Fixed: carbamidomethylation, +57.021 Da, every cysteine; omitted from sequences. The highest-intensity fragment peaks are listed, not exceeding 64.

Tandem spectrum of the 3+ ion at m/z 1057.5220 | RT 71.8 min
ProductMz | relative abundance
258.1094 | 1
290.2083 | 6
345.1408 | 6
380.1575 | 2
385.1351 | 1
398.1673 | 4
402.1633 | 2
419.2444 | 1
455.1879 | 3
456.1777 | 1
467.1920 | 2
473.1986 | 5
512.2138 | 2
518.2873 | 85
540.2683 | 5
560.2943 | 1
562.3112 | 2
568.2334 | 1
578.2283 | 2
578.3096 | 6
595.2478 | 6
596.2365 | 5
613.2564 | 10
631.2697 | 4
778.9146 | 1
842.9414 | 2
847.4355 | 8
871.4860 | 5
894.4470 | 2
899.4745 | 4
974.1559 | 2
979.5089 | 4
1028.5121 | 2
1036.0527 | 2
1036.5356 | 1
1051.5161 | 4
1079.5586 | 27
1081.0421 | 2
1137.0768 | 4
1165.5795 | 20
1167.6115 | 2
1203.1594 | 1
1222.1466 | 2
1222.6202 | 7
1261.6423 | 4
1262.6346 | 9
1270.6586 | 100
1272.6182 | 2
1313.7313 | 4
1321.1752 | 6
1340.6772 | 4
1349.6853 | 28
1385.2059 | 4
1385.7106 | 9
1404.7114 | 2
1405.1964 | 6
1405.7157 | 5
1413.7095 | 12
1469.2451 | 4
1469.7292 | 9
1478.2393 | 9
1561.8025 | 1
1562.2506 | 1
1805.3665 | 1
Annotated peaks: 419.2444 (y3) | 871.4860 (y7) | 1313.7313 (y11) | 778.9146 (y14(2+)) | 842.9414 (y15(2+)) | 899.4745 (y16(2+)) | 979.5089 (y17(2+)) | 1036.0527 (y18(2+)) | 1079.5586 (y19(2+)) | 1137.0768 (y20(2+)) | 1165.5795 (y21(2+)) | 1270.6586 (y23(2+)) | 1321.1752 (y24(2+)) | 1349.6853 (y25(2+)) | 1385.2059 (y26(2+)) | 1413.7095 (y27(2+)) | 1478.2393 (y28(2+)) | 1028.5121 (y29(3+)) | 345.1408 (b3) | 402.1633 (b4) | 473.1986 (b5) | 631.2697 (b7) | 1261.6423 (y23-H2O(2+)) | 1340.6772 (y25-H2O(2+)) | 1404.7114 (y27-H2O(2+)) | 1405.1964 (y27-NH3(2+)) | 1469.2451 (y28-H2O(2+)) | 1469.7292 (y28-NH3(2+)) | 385.1351 (b4-NH3) | 455.1879 (b5-H2O) | 456.1777 (b5-NH3) | 512.2138 (b6-H2O) | 613.2564 (b7-H2O) | 1051.5161 (precursor-H2O(3+)) | 258.1094 (internal QE) | 1385.7106 (y26(2+) isotope)
Top candidate: SQEGAGTPLGDSLCIQGGESLLEAQPRPFR - 99%
Modified residues: only the fixed ones | Elemental formula: C134H216N40O47S | Theoretical neutral mass: 3169.5462 Da | Backbone bonds with an ion: 18 of 29 | Protein's organism: Homo sapiens

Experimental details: Source organism: Homo sapiens. Conditions of this sample: strain: U2OS; treatment: untreated; time: 0 h; extract: His10-SUMO-2 conjugate purification (denaturing). Digestion enzyme: trypsin. The experiment used HCD for fragmentation.